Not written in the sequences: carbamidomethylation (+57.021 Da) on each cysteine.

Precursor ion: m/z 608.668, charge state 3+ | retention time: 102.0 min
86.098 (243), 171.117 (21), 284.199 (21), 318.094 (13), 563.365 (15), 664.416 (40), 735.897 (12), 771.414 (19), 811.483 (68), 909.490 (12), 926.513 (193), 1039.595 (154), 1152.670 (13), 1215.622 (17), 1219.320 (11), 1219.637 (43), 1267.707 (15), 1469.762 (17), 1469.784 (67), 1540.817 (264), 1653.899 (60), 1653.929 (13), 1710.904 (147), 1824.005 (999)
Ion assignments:
* 86.10 = imm. L/I
* 284.20 = b3
* 318.09 = SDD internal
* 563.37 = y4
* 664.42 = y5
* 811.48 = y6
* 909.49 = y7-NH3
* 926.51 = y7
* 1039.60 = y8
* 1152.67 = y9
* 1267.71 = y10
* 1469.76 = y12
* 1540.82 = y13
* 1653.90 = y14
* 1710.90 = y15
Top hit: LGIASDDLLDFTLFKR
Certainty: tentative
Runners-up: LGLASDDLLDFTLFKR - tentative
Leucine and isoleucine cannot be told apart here.

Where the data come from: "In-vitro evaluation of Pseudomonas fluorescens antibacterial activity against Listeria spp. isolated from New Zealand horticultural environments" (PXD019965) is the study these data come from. The sample under study is from Pseudomonas fluorescens. Enzyme used for proteolysis: trypsin. Instrument of acquisition: TripleTOF 6600.